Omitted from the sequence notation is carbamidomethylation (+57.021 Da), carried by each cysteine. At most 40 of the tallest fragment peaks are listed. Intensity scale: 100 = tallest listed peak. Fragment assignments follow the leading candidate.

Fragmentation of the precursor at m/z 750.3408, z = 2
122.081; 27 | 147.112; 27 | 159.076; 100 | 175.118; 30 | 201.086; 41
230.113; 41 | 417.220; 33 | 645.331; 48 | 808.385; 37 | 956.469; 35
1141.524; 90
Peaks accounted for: 159.076 is b2; 175.118 is y1; 201.086 is AE internal; 230.113 is b3; 417.220 is y3; 645.331 is y5; 1141.524 is y9
Leading candidate: SAAEGEFYIDQNR (99%)
Formula: C64H94N18O24 | Precursor mass error: -1.2 ppm | Cleavages seen: 6 of 12 | Source protein: plastoquinol--plastocyanin reductase (THAPSDRAFT_270229, B8BVG6) | Protein positions: 35-47 | Observed mass: 1498.667 Da

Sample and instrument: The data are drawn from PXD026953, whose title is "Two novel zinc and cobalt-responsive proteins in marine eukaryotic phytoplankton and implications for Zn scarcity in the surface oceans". Sample conditions: organism: Thalassiosira pseudonana; strain: CCMP1335; material: whole cells; treatment: zinc added (no cobalt); time: log phase; medium: EDTA-buffered trace metal seawater medium. The protease here was trypsin. Instrument | Q Exactive.